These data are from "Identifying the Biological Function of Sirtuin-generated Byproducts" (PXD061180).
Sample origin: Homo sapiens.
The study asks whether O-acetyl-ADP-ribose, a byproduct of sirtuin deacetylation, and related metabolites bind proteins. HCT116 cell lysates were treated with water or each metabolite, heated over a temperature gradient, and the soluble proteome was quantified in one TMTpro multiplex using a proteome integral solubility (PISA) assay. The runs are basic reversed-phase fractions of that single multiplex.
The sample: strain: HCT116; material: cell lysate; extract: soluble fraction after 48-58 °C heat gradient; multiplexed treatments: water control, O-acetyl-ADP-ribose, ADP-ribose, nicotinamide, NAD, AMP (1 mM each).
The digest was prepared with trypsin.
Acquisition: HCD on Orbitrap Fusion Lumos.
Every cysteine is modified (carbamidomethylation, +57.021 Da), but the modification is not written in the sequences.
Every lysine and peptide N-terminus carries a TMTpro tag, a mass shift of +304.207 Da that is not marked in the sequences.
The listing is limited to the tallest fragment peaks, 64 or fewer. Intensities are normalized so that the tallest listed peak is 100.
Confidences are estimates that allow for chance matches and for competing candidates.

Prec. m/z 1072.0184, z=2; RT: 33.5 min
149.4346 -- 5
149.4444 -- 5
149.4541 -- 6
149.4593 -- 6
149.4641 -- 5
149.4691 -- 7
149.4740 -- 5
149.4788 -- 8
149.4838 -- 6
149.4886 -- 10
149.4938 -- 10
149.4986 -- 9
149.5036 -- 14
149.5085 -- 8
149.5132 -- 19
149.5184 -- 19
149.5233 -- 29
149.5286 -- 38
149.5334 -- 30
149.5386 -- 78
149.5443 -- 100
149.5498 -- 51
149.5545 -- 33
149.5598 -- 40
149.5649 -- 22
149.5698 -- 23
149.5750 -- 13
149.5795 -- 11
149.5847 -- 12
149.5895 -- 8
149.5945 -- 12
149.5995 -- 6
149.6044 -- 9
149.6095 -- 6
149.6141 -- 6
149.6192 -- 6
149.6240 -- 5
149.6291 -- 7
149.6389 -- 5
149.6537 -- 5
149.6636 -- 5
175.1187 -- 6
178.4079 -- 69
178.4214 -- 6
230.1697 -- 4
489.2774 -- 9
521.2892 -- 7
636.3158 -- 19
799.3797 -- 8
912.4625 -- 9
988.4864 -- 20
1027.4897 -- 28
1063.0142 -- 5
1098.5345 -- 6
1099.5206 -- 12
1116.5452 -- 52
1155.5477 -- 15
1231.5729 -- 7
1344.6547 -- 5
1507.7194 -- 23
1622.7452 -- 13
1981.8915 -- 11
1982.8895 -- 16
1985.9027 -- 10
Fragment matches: 175.12 y1, 489.28 y4, 521.29 b2, 636.32 b3, 799.38 b4, 912.46 b5, 988.49 y8, 1027.49 b6, 1063.01 p-H2O^2+, 1098.53 y9-H2O, 1099.52 y9-NH3, 1116.55 y9, 1155.55 b7, 1231.57 y10, 1344.65 y11, 1507.72 y12, 1622.75 y13
Matches:
- TDDYLDQPCLETVNR 99%
PTMs: only the fixed ones; Formula: C84[13C]7H144N22[15N]2O33S; Calculated mass: 2142.0224 Da; Precursor error: -0.1 ppm; Explained intensity: 23%; Bond coverage: 8 of 14; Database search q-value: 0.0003; From protein: Rab GDP dissociation inhibitor alpha (GDI1, P31150); Protein positions: 194-208; Organism: Homo sapiens; Observed mass: 2142.022 Da